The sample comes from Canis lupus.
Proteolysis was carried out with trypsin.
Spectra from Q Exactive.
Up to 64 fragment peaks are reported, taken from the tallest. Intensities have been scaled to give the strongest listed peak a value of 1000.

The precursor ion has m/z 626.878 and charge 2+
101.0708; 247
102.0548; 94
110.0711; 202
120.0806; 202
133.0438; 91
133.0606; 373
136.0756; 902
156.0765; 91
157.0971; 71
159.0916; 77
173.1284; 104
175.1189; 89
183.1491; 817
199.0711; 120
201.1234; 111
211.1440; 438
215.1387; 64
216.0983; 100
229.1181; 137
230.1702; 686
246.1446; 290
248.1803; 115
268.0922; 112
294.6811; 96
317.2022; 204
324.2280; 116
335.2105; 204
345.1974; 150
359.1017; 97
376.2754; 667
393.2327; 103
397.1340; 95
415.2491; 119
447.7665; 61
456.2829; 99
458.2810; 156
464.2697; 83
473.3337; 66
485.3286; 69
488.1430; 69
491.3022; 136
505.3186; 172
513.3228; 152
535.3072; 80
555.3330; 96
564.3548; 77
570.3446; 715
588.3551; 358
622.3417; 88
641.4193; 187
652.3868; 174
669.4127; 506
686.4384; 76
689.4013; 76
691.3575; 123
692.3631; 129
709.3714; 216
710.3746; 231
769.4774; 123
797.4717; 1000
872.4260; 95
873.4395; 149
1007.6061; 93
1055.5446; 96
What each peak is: 133.0606 [y1] | 246.1446 [y2] | 456.2829 [y4] | 317.2022 [b1] | 513.3228 [b3] | 570.3446 [b4] | 669.4127 [b5] | 797.4717 [b6] | 1007.6061 [b8] | 229.1181 [y2-NH3] | 485.3286 [a3] | 641.4193 [a5] | 769.4774 [a6] | 324.2280 [PIL internal] | 101.0708 [imm Q] | 230.1702 [intact tag]
Sequences that fit:
- (tmt)-SPVGVQPILN	0.99
Modifications: a TMT 6/10/11-plex tag on the N-terminus
Molecular formula: C54[13C]4H98N13[15N]O16
Theoretical neutral mass: 1251.7390 Da
Bond coverage: 7 of 9
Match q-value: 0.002
Precursor neutral mass: 1251.741 Da
Peptide ends: one end was not made by the enzyme